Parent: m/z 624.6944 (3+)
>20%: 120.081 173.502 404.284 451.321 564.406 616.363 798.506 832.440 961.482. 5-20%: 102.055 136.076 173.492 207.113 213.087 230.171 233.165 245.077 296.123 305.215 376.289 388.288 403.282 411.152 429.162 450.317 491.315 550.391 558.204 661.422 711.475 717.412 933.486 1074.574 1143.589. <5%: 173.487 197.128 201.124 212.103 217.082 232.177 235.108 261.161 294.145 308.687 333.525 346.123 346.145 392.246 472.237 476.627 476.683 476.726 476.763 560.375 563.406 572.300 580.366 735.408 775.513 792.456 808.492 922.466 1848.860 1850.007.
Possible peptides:
* [TMTpro]-VPDTDEISFLK[TMTpro] (0.99)
Modified residues: a TMTpro tag on the N-terminus and a TMTpro tag on K11
Formula: C73[13C]14H140N14[15N]4O26
Calculated monoisotopic mass: 1871.0537 Da
Backbone bonds with an ion: 9 of 10
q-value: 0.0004
Source protein: Ras GTPase-activating protein 1 (Rasa1, E9PYG6)
Protein positions: 284-294
Taxon: Mus musculus
Observed mass: 1871.061 Da
Ion assignments: 102.055 = immonium E | 120.081 = immonium F | 201.124 = IS internal | 207.113 = SF-28 internal | 213.087 = PD internal | 217.082 = DT internal | 233.165 = FL-28 internal | 235.108 = SF internal | 245.077 = DE internal | 261.161 = FL internal | 305.215 = cleaved tag | 346.123 = TDE internal | 376.289 = a(1) | 404.284 = b(1) | 429.162 = PDTD internal | 451.321 = y(1) | 558.204 = PDTDE internal | 564.406 = y(2) | 616.363 = b(3) | 711.475 = y(3) | 717.412 = b(4) | 798.506 = y(4) | 832.440 = b(5) | 933.486 = a(6) | 961.482 = b(6) | 1074.574 = b(7) | 1143.589 = b(8)-18

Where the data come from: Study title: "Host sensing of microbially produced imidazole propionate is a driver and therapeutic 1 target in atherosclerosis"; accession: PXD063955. Sample species: Mus musculus. Protein cleavage by trypsin. For these measurements the instrument was Orbitrap Fusion and fragmentation was done by HCD.